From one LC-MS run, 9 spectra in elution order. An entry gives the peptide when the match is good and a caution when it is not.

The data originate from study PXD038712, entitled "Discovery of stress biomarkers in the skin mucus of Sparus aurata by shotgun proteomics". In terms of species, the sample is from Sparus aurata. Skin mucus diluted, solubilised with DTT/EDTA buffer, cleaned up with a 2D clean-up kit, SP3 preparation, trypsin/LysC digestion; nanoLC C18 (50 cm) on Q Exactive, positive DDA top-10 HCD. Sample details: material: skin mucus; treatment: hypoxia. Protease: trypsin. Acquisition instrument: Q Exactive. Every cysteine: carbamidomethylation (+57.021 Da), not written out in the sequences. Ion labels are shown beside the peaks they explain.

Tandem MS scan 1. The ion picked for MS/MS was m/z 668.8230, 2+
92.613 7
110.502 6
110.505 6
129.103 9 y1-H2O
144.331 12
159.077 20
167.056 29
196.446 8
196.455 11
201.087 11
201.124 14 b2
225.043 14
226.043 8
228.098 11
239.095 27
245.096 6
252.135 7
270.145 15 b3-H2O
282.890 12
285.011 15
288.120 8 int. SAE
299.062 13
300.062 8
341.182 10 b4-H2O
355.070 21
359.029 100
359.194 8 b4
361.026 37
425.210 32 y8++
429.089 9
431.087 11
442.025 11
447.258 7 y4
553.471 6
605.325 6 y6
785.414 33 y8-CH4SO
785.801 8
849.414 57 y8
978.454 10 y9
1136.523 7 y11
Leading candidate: LSSAEPM[Oxidation]GTQTAK - good
Backbone bonds with an ion: 5 of 12
Species: Sparus aurata

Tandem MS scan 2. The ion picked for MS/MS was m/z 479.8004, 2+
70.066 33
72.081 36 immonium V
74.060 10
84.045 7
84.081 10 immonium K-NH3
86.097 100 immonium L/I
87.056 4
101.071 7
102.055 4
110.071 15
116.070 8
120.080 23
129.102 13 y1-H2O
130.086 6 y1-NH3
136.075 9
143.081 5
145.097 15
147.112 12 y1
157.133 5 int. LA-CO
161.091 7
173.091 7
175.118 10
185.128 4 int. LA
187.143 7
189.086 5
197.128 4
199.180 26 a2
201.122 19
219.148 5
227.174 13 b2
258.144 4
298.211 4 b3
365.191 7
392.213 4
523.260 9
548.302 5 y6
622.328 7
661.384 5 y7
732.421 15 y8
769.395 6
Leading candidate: ILALASSGVK - good
Backbone bonds with an ion: 4 of 9
Species: Sparus aurata

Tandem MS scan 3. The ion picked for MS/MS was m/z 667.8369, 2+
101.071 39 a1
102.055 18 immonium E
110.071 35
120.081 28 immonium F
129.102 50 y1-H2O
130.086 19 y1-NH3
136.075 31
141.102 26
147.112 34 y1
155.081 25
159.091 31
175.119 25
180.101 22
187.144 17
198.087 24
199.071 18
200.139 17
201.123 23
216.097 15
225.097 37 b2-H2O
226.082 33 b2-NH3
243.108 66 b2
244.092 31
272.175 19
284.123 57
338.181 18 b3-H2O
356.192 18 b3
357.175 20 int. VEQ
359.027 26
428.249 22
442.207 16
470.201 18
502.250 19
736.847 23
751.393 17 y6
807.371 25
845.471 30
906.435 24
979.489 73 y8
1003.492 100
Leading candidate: QNIPMTVEQFK - good
Backbone bonds with an ion: 4 of 10
Species: Sparus aurata

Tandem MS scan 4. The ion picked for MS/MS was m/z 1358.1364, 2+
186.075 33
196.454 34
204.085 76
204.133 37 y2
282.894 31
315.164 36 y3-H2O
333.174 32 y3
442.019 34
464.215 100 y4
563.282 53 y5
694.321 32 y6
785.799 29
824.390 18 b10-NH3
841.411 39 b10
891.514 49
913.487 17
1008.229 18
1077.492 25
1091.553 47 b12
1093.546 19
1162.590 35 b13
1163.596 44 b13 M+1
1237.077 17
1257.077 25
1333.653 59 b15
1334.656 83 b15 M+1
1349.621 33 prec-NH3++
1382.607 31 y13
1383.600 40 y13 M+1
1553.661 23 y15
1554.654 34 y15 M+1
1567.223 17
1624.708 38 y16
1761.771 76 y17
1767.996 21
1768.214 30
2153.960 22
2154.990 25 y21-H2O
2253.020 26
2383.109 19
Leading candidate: SGVQGGGANLIHAGNPSGSQTMMVMEGK - good
Backbone bonds with an ion: 10 of 27
Species: Sparus aurata

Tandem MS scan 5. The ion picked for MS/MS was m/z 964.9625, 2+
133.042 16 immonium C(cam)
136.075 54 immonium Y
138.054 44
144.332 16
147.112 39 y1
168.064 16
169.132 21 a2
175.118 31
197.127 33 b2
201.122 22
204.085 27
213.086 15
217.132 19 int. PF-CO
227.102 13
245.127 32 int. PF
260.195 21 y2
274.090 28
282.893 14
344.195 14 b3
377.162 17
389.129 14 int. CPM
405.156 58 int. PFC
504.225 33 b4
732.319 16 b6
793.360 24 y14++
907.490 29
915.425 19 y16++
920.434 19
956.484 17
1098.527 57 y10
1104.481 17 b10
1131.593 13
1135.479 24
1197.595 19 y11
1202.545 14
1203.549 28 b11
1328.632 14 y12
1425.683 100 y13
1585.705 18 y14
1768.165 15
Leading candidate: VPFCPMVGSEVYSSEIK - firm
Backbone bonds with an ion: 11 of 16
Species: Sparus aurata

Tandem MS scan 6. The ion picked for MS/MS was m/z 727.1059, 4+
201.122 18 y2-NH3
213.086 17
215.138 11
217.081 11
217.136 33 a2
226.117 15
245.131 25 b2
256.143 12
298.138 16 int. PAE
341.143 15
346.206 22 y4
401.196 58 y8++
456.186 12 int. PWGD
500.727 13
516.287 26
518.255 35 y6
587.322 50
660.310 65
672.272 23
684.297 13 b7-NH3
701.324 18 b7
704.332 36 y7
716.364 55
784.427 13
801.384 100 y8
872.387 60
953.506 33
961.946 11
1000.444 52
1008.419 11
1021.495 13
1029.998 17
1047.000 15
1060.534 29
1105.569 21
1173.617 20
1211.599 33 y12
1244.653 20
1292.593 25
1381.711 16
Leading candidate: LMVDGNAIAVYQCMKPAEIPWGDAGAK - good
Backbone bonds with an ion: 7 of 26
Species: Sparus aurata

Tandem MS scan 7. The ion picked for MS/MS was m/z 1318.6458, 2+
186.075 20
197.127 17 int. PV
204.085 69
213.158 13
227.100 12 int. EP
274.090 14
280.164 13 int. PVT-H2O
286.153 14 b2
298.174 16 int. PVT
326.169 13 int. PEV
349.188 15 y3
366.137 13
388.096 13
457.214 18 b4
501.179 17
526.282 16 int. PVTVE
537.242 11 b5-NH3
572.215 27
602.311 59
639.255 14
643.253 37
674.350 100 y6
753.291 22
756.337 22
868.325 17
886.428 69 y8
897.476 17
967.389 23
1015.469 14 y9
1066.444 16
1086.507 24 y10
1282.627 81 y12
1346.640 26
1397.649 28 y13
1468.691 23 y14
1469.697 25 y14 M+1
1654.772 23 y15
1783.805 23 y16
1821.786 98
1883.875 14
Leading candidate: VWGNPVTVEWADPVAEPDPEVMAK - good
Backbone bonds with an ion: 12 of 23
Species: Sparus aurata

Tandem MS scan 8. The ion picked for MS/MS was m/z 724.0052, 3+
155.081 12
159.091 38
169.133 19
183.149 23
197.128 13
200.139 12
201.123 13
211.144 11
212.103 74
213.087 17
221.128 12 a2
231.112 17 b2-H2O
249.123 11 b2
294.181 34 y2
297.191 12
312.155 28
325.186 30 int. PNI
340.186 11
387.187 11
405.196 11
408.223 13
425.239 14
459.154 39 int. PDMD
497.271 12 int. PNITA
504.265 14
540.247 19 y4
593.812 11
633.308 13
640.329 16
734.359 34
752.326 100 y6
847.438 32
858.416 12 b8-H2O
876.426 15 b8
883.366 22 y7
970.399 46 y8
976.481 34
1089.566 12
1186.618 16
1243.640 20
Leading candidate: FTMPNITAPNISMPDMDFK - good
Backbone bonds with an ion: 7 of 18
Species: Sparus aurata

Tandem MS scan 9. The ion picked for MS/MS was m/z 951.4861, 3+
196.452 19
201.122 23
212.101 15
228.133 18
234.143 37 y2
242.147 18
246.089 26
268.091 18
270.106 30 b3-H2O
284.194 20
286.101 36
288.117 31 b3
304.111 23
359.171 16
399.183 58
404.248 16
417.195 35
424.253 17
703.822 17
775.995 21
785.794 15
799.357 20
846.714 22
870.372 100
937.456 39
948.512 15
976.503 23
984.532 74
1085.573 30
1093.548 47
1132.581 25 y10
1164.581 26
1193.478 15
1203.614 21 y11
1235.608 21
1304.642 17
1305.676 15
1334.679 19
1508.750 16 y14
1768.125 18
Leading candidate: DATMSILDIGLLTGFTANTDDLNLLSK - tentative